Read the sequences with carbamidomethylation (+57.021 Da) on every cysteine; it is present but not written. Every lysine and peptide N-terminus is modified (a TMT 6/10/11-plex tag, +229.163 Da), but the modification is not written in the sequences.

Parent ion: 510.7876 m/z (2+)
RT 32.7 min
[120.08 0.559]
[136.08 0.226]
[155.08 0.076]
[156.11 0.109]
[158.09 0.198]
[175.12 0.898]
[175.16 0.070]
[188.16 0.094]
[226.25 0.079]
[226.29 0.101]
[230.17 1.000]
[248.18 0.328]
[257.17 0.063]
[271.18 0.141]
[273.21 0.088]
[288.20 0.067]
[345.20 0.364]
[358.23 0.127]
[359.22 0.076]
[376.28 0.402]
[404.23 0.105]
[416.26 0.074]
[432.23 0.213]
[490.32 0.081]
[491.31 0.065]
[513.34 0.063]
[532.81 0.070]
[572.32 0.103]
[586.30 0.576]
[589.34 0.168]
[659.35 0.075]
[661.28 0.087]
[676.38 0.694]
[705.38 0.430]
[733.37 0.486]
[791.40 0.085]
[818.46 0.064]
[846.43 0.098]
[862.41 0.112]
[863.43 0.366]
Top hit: DSPGFLR
Assignment confidence: fairly high, 95%
Other candidates: none
Chemical formula: C43[13C]4H74N11[15N]O13
Monoisotopic mass: 1019.5603 Da
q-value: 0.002
Species: Homo sapiens
Identified fragments: 120.08 (imm. F); 155.08 (internal-PG); 158.09 (y1-NH3); 175.12 (y1); 230.17 (whole tag); 271.18 (y2-NH3); 288.20 (y2); 345.20 (b1); 404.23 (a2); 432.23 (b2); 572.32 (y5-NH3); 586.30 (b4); 589.34 (y5); 659.35 (y6-NH3); 676.38 (y6); 705.38 (a5); 733.37 (b5)

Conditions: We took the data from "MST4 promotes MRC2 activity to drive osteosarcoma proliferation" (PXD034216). The sample was obtained from Homo sapiens. Recorded for this sample: strain: SaOS-2; material: osteosarcoma cells; tmt mix: MST4 overexpression and empty vector control, three replicates each. Digestion: trypsin. Fragmentation: HCD; instrument: Orbitrap Fusion.